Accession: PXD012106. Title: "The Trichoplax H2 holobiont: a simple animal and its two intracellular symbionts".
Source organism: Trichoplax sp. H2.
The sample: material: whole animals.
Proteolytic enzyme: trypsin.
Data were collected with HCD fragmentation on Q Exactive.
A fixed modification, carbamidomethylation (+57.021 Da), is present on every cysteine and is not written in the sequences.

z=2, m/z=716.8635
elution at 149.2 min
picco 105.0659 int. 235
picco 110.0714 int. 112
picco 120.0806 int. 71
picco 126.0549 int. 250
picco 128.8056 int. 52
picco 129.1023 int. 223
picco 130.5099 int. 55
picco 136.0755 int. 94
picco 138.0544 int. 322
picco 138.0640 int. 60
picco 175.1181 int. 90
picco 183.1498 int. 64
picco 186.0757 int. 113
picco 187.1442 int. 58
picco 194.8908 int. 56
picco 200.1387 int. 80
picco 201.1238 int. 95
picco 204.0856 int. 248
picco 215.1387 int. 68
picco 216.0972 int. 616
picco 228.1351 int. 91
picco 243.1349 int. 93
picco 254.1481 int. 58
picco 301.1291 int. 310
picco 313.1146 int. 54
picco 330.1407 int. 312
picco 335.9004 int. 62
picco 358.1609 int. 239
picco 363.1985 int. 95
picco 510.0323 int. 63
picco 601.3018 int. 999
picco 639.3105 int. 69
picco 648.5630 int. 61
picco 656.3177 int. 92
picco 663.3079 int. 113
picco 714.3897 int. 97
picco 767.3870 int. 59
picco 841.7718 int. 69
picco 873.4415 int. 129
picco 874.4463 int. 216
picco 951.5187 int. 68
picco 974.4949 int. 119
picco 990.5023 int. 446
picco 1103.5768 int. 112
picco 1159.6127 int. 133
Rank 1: SQNIEFIPNQSR, probability 99%
Modified residues: none
Elemental formula: C61H97N19O21
Calculated mass: 1431.7106 Da
Precursor error: +1.3 ppm
Share of listed intensity explained: 39%
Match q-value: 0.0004
From protein: EGF-like domain-containing protein (TRIADDRAFT_52048, B3RLL8)
Protein positions: 930-941
Order not shown by the fragments: S1-Q2, E5-F6, P8-S11
Identified fragments:
601.3018  y5+
216.0972  b2+
990.5023  y8+
330.1407  b3+
1103.5768  y9+
714.3897  y6+
175.1181  y1+
120.0806  imm F
313.1146  b3-NH3+